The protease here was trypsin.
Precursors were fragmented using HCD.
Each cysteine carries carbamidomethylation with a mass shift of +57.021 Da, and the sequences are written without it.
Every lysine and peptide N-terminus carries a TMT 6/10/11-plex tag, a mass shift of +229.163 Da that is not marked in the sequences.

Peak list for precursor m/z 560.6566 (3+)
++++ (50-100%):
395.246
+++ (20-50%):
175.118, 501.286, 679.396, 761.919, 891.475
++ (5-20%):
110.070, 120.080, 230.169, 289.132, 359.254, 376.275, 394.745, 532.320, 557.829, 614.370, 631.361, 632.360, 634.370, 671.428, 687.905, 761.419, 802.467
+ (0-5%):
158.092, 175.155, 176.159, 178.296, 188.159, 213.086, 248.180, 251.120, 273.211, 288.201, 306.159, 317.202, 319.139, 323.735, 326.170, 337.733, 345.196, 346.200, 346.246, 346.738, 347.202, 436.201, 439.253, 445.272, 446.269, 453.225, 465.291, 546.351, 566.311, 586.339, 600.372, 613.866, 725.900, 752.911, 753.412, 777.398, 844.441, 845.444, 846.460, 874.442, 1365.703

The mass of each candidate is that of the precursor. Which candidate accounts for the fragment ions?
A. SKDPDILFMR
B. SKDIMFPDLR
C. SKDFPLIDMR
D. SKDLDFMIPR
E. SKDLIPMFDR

A = SKDPDILFMR.

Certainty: very high, 99%
Peak identities: 120.080 (imm(F)); 158.092 (y1-NH3+); 175.118 (y1+); 213.086 (int(DP)); 230.169 (intact tag); 289.132 (y2-NH3+); 306.159 (y2+); 317.202 (b1+); 326.170 (int(PDI)); 337.733 (b2++); 395.246 (b3++); 436.201 (y3-NH3+); 439.253 (int(PDIL)); 453.225 (y3+); 501.286 (b5++); 557.829 (b6++); 566.311 (y4+); 614.370 (b7++); 679.396 (y5+); 687.905 (b8++); 777.398 (y6-NH3+); 874.442 (y7-NH3+); 891.475 (y7+)